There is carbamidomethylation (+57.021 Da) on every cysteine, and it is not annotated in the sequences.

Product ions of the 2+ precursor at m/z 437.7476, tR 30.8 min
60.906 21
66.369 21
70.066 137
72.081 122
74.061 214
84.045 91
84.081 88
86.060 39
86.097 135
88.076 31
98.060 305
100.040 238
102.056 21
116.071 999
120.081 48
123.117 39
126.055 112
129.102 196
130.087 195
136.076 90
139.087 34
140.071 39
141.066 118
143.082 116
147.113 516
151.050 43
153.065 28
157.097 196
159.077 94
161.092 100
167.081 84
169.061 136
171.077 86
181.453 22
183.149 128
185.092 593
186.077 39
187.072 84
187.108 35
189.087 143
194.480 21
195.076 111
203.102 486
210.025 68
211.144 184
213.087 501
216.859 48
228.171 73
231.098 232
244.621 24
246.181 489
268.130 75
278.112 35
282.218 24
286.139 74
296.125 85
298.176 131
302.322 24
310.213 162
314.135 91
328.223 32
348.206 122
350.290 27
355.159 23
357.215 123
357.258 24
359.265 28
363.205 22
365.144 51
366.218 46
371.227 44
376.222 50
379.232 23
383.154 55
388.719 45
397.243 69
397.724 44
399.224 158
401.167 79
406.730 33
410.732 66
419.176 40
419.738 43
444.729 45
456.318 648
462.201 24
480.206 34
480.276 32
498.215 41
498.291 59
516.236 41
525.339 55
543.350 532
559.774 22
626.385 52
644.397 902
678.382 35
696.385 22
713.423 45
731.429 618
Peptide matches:
- [Acetyl]-TSTSPIVK, 85%
- something unlisted, 15%
Share of listed intensity explained: 75%; Backbone bonds with an ion: 7 of 7; Residues whose order the peaks leave open: none
Fragment annotation: immonium P = 70.066, immonium V = 72.081, immonium T = 74.061, immonium K-17 = 84.081, immonium L/I = 86.097, a1 = 116.071, y1-18 = 129.102, y1-17 = 130.087, y1 = 147.113, internal SP-28 = 157.097, internal ST-28 = 161.092, internal SP-18 = 167.081, internal ST-18 = 171.077, internal PI-28 = 183.149, internal SP = 185.092, internal ST = 189.087, a2 = 203.102, internal PI = 211.144, b2-18 = 213.087, y2-18 = 228.171, b2 = 231.098, y2 = 246.181, internal TSP-18 = 268.130, internal TSP = 286.139, internal SPI = 298.176, internal PIV = 310.213, b3-18 = 314.135, y7-18(2+) = 357.215, y3 = 359.265, y7(2+) = 366.218, internal SPIV = 397.243, internal TSPI = 399.224, b4-18 = 401.167, b4 = 419.176, y4 = 456.318, b5-18 = 498.215, y5-18 = 525.339, y5 = 543.350, y6-18 = 626.385, y6 = 644.397, y7-18 = 713.423, y7 = 731.429

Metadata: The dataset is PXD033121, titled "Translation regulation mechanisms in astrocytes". The sample is from Mus musculus. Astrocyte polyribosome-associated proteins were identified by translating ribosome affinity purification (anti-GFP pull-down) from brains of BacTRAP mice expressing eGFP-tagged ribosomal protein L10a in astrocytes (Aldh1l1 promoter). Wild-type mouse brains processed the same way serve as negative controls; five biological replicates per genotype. The digesting enzyme was trypsin. Instrument = Q Exactive HF; fragmentation = HCD.